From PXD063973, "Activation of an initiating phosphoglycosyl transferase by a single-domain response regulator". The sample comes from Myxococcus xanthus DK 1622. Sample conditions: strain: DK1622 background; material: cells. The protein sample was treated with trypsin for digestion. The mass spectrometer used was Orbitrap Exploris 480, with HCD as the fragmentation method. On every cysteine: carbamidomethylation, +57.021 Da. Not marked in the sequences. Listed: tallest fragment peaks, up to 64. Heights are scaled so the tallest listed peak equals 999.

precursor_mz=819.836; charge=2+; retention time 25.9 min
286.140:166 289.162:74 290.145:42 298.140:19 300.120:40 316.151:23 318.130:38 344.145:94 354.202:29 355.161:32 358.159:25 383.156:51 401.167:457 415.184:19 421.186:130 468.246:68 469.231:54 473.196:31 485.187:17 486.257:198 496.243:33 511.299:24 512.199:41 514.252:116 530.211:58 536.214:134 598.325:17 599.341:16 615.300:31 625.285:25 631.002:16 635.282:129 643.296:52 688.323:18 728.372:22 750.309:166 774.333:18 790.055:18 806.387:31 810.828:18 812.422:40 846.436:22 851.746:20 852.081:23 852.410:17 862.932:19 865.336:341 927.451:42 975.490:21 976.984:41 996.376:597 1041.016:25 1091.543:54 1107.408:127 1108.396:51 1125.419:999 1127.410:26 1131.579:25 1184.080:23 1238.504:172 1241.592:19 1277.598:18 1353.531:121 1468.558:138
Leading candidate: GLDDIEMDDVDMDR
ID confidence: secure
Formula: C64H103N17O29S2
Intensity explained: 79%
Bond coverage: 11 of 13
Protein: Pentapeptide repeat protein (MXAN_5913, Q1CZX3)
Position in protein: 125-138
Taxon: Myxococcus xanthus
Stretches of unproven order: G1-L2, D13-R14
Peaks accounted for:
| m/z | ion |
|---|---|
| 286.14 | b3 |
| 290.15 | y2 |
| 344.15 | int(LDD) |
| 358.16 | int(DIE) |
| 383.16 | b4-H2O |
| 401.17 | b4 |
| 421.19 | y3 |
| 486.26 | a5 |
| 496.24 | b5-H2O |
| 514.25 | b5 |
| 536.21 | y4 |
| 615.30 | a6 |
| 625.29 | b6-H2O |
| 635.28 | y5 |
| 643.30 | b6 |
| 750.31 | y6 |
| 774.33 | b7 |
| 810.83 | precursor-H2O++ |
| 865.34 | y7 |
| 996.38 | y8 |
| 1107.41 | y9-H2O |
| 1108.40 | y9-NH3 |
| 1125.42 | y9 |
| 1238.50 | y10 |
| 1353.53 | y11 |
| 1468.56 | y12 |